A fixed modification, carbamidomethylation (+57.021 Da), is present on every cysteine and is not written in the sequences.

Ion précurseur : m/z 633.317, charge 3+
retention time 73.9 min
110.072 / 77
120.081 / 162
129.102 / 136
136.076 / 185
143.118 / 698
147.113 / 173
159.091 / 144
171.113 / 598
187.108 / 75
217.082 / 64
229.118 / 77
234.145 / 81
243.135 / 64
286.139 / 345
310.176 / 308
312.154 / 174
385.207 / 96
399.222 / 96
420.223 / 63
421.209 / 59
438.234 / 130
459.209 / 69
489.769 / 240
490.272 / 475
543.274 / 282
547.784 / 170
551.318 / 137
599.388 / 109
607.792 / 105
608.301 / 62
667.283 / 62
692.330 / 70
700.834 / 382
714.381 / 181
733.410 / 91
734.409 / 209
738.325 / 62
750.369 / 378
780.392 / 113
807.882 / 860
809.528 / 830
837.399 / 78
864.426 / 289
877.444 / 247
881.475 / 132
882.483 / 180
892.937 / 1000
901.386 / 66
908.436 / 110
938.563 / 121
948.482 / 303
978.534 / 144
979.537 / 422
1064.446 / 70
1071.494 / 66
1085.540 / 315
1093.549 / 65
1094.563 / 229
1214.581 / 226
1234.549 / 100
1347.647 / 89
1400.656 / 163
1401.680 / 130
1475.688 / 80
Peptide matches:
1) LGIDVWEHAYYLQYK, 99%
Molecular formula: C92H128N20O24 | Monoisotopic mass: 1896.9410 Da | Share of listed intensity explained: 61% | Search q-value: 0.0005 | Precursor neutral mass: 1896.929 Da | Specificity: one end was not made by the enzyme
Fragment annotation:
| m/z | ion |
|---|---|
| 892.94 | y14^2+ |
| 807.88 | y12^2+ |
| 143.12 | a2 |
| 171.11 | b2 |
| 700.83 | y10^2+ |
| 750.37 | y11^2+ |
| 286.14 | int. GID |
| 1085.54 | y8 |
| 310.18 | y2 |
| 948.48 | y7 |
| 864.43 | y13^2+ |
| 543.27 | y8^2+ |
| 877.44 | y6 |
| 1214.58 | y9 |
| 136.08 | Y immonium |
| 714.38 | y5 |
| 147.11 | y1 |
| 1400.66 | y10 |
| 159.09 | W immonium |
| 551.32 | y4 |
| 129.10 | y1-H2O |
| 438.23 | y3 |
| 607.79 | y9^2+ |
| 385.21 | int. GIDV |
| 399.22 | b4 |
| 1347.65 | b11 |
| 229.12 | int. ID |
| 110.07 | H immonium |
| 420.22 | y3-H2O |
| 421.21 | y3-NH3 |

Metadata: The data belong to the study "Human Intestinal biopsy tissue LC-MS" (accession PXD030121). Taxonomy: Homo sapiens. Proteomic analysis of colon biopsy tissue from ulcerative colitis patients, comparing responders and non-responders to infliximab, and severe versus mild disease without infliximab history. The aim is to identify candidate drug targets and predictors of non-response to infliximab. Sample conditions: material: colon biopsy tissue; clinical group: severe ulcerative colitis; treatment: none (no infliximab history). Proteins were proteolysed with trypsin. Acquisition: HCD on Orbitrap Exploris 480.